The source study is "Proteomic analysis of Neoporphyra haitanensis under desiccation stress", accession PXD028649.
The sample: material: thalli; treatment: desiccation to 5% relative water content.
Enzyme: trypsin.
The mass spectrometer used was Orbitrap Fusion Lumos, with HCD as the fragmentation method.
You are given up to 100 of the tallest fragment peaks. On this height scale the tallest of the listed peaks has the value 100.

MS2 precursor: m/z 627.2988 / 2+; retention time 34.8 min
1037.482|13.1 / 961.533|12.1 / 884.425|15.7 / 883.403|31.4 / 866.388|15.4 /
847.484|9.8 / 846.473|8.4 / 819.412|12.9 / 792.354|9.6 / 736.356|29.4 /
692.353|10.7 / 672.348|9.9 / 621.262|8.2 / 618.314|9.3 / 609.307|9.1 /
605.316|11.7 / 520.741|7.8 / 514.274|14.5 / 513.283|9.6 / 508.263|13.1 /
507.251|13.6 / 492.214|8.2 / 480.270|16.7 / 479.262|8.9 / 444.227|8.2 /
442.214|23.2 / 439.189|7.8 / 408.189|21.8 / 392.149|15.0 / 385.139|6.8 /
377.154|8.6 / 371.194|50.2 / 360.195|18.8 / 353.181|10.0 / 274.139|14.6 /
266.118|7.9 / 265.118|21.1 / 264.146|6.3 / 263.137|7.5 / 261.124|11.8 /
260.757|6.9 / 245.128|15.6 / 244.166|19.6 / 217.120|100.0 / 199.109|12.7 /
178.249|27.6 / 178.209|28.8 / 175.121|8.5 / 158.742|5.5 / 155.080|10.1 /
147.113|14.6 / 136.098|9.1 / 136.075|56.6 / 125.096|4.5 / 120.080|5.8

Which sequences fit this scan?
FPYVTQM[Oxidation]PGPT
Confidence: almost certain, 99%

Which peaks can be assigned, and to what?
217.120 = y(2), 274.139 = y(3), 371.194 = y(4), 245.128 = b(2), 408.189 = b(3), 507.251 = b(4), 736.356 = b(6), 883.403 = b(7), 1037.482 = b(9), 199.109 = y(2)-H2O, 353.181 = y(4)-H2O, 866.388 = b(7)-NH3, 479.262 = a(4), 155.080 = internal PG, 261.124 = internal PY, 263.137 = internal YV, 120.080 = F immonium, 136.075 = Y immonium